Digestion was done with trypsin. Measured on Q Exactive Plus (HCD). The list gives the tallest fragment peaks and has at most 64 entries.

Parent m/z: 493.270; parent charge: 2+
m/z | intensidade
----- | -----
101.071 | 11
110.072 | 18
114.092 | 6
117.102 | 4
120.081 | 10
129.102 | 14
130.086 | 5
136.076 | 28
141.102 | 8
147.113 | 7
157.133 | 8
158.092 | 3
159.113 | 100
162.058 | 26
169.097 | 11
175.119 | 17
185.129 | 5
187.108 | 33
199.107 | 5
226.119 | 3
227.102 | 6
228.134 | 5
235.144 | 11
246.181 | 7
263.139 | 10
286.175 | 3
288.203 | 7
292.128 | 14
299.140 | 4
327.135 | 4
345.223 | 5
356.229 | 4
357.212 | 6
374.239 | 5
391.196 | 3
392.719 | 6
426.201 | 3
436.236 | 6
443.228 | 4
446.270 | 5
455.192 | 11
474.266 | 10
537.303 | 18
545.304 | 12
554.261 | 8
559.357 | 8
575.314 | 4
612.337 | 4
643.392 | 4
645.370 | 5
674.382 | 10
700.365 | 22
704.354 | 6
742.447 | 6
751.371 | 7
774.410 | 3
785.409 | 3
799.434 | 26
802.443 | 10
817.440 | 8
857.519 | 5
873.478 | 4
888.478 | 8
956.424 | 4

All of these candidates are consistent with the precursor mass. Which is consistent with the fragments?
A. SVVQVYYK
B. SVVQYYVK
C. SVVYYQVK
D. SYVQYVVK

Pick C, SVVYYQVK.

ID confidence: very high, 99%
Interpreted peaks:
m/z 101.071: immonium Q
m/z 129.102: y1-H2O+
m/z 130.086: y1-NH3+
m/z 136.076: immonium Y
m/z 147.113: y1+
m/z 159.113: a2+
m/z 169.097: b2-H2O+
m/z 187.108: b2+
m/z 228.134: internal-QV
m/z 235.144: internal-VY-CO
m/z 246.181: y2+
m/z 263.139: internal-VY
m/z 286.175: b3+
m/z 292.128: internal-YQ
m/z 299.140: internal-YY-CO
m/z 327.135: internal-YY
m/z 356.229: y3-H2O+
m/z 357.212: y3-NH3+
m/z 374.239: y3+
m/z 391.196: internal-YQV
m/z 426.201: internal-VYY
m/z 455.192: internal-YYQ
m/z 537.303: y4+
m/z 554.261: internal-VYYQ
m/z 700.365: y5+
m/z 799.434: y6+